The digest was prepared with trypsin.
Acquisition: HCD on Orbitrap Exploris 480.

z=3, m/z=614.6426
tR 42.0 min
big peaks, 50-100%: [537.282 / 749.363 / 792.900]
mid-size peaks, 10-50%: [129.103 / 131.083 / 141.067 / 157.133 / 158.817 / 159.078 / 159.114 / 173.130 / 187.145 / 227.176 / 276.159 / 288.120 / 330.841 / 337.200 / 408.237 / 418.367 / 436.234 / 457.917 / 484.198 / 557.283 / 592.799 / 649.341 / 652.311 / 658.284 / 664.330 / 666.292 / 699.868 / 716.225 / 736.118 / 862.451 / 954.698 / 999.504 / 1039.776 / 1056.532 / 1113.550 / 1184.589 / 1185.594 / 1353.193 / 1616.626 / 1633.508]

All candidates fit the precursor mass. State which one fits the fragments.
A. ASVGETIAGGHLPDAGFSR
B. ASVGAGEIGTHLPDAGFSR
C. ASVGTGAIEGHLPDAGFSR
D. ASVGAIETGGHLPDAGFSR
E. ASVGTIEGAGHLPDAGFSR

Candidate A. b and y ions matched: 14 for A, 7 for B, 8 for C, 10 for D and 10 for E.

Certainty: 0.99
Fragment annotation: y7+ = 749.363, y16++ = 792.900, y5+ = 537.282, y8+ = 862.451, y12++ = 592.799, y11+ = 1113.550, y14++ = 699.868, b2+ = 159.078, y11++ = 557.283, y9+ = 999.504, y13++ = 649.341, b2-H2O+ = 141.067, int. GET = 288.120, a2+ = 131.083, y10+ = 1056.532, y6+ = 652.311, y12+ = 1184.589